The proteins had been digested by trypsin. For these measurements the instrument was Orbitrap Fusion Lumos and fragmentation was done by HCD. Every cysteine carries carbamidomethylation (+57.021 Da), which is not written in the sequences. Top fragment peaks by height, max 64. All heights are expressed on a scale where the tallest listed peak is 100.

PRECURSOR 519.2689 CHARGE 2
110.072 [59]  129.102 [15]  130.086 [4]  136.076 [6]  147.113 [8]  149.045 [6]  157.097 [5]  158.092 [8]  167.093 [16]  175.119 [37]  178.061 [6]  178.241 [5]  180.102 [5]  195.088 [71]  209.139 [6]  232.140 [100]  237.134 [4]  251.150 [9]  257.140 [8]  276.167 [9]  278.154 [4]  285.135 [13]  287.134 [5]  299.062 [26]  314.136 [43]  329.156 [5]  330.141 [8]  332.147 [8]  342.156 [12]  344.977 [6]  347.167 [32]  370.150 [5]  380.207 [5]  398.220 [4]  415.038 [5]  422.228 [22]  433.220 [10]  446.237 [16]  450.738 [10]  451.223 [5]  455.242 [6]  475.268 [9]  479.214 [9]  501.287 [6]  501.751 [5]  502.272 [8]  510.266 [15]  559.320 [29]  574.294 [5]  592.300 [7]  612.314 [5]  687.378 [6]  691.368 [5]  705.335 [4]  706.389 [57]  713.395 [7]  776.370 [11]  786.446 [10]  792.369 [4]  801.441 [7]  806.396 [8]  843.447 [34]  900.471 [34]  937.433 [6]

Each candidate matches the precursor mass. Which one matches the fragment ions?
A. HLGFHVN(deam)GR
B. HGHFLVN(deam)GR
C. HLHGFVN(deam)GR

The answer is B. Series b and y, matched ions: 11 for A, 16 for B and 10 for C.

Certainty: near certain
Interpreted peaks: 175.119 y1; 232.140 y2; 347.167 y3; 446.237 y4; 559.320 y5; 706.389 y6; 843.447 y7; 422.228 y7²⁺; 900.471 y8; 450.738 y8²⁺; 195.088 b2; 332.147 b3; 479.214 b4; 592.300 b5; 691.368 b6; 806.396 b7; 158.092 y1-NH3; 329.156 y3-H2O; 330.141 y3-NH3; 314.136 b3-H2O; 574.294 b5-H2O; 167.093 a2; 451.223 a4; 510.266 precursor-H2O²⁺; 257.140 int(HF-CO); 285.135 int(HF); 342.156 int(GHF); 398.220 int(HFL); 455.242 int(GHFL); 110.072 H immonium